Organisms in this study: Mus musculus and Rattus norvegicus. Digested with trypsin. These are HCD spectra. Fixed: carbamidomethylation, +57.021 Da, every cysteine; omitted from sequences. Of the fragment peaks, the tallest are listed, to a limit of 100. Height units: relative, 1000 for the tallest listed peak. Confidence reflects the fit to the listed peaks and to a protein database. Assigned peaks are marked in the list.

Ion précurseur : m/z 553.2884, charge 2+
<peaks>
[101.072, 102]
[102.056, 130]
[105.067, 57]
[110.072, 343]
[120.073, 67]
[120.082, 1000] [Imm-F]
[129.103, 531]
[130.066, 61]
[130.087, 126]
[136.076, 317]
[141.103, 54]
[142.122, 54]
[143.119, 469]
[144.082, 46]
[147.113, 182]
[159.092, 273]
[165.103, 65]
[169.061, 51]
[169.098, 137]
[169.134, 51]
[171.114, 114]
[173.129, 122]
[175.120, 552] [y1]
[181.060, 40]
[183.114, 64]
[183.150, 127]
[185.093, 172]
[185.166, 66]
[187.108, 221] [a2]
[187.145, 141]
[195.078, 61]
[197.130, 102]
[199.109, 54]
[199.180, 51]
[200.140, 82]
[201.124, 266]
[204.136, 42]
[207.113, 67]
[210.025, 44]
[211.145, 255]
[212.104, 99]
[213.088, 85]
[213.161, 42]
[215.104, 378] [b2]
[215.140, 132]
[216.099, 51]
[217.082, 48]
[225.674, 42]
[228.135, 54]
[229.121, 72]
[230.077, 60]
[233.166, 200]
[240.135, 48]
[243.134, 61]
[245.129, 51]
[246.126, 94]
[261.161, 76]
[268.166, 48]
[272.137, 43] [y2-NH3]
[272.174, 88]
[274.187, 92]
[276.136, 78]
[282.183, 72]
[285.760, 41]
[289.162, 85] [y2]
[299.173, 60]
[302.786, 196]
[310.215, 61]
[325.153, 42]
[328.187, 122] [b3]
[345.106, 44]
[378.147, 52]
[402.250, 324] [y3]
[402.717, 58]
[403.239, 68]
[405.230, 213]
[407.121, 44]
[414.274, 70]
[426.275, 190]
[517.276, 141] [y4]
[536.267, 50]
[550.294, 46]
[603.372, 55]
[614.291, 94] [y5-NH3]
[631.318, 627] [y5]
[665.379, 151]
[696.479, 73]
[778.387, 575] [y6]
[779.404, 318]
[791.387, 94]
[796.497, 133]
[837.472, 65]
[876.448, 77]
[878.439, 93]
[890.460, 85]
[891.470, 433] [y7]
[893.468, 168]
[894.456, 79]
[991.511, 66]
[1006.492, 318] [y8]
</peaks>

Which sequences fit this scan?
VDLFNDLNR
Probability: 0.99

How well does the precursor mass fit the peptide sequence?
The calculated m/z equals 553.2855; accordingly, the error equals +5.3 ppm.

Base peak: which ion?
The peak at m/z 120.082 is assigned to Imm-F, which represents the immonium ion of phenylalanine.